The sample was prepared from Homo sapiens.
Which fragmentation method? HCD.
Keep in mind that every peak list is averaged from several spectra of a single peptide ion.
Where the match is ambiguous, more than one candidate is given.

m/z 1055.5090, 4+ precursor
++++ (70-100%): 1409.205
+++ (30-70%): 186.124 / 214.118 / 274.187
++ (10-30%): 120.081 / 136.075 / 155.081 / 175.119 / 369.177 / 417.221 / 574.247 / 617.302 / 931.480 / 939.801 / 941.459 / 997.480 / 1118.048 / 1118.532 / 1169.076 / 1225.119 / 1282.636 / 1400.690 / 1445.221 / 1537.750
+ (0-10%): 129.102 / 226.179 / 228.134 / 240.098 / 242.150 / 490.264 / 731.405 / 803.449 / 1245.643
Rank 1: NVSTGDVNVEMNAAPGVDLTQLLNNMRSQYEQLAEQNR 90%
Modifications: none
Molecular formula: C174H284N54O64S2
Monoisotopic mass: 4218.0070 Da
Cleavages seen: 10 of 37
Source protein: Keratin, type I cytoskeletal 10 (KRT10, P13645)
Peak assignments: immonium Y 136.08; int(PG) 155.08; y1+ 175.12; a2+ 186.12; b2+ 214.12; int(LN) 228.13; int(QL) 242.15; int(PGVD) 369.18; y3+ 417.22; b6+ 574.25; y5+ 617.30; y24+++ 939.80; y16++ 997.48; y18++ 1118.05; y18++ 13C 1118.53; y20++ 1225.12; y21++ 1282.64; y24-NH3++ 1400.69; y24++ 1409.21